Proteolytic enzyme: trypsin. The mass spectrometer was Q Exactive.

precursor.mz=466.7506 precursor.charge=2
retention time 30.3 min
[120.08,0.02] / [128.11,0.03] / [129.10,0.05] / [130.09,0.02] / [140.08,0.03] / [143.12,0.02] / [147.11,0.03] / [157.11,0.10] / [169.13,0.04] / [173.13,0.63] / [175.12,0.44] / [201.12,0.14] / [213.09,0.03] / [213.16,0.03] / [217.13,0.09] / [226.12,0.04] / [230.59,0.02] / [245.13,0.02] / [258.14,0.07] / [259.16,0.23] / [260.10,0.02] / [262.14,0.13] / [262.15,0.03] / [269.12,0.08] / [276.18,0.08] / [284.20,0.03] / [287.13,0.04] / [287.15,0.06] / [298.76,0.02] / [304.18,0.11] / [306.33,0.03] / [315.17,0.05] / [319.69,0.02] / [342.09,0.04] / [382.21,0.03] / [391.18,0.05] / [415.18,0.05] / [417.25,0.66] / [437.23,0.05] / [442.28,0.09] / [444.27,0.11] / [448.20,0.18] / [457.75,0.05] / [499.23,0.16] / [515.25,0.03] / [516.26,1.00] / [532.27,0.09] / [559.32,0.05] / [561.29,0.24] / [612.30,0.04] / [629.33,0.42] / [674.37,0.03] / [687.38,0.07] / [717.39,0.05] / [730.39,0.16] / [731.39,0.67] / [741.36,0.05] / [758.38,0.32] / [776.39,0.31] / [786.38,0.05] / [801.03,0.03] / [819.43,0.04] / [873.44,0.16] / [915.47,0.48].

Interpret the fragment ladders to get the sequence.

The precursor at m/z 466.7506 with charge 2+ has a neutral mass of 931.487 Da.

In the y series, reading runs from the C-terminus and begins at water plus a proton (19.018):
y1 175.12: +156.10 = R
y3 417.25: +242.13 = a gap that could be E + L/I, or K + N
y4 532.27: +115.02 = D
y5 629.33: +97.06 = P
y6 776.39: +147.06 = F
The last y ion falls 156.10 short of MH+, which corresponds to R

The b-ion series, read from the N-terminus, with a start of 1.007 (one proton):
b2 304.18: +303.17 = a gap that could be F + R
b4 516.26: +212.08 = a gap that could be D + P
b6 758.38: +242.12 = a gap that could be E + L/I, or K + N, or N + Q
The whole peptide (MH+ - H2O) lies 156.10 above the last b ion, matching R

Putting the steps together: RFPD<gap 242.12>R. This is not a full sequence.

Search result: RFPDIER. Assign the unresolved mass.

242.12: IE, 242.127 by calculation
The whole peptide comes to 931.488 Da, against 931.487 measured.

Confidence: high
Labelled peaks:
120.08  imm. F
157.11  y(1)-H2O
175.12  y(1)
213.09  PD internal
217.13  FP-CO internal
245.13  FP internal
276.18  a(2)
287.13  y(2)-NH3
287.15  b(2)-NH3
304.18  b(2)
315.17  y(5) 2+
417.25  y(3)
457.75  p-H2O 2+
499.23  b(4)-NH3
515.25  y(4)-NH3
516.26  b(4)
532.27  y(4)
612.30  y(5)-NH3
629.33  y(5)
730.39  a(6)
741.36  b(6)-NH3
758.38  b(6)
776.39  y(6)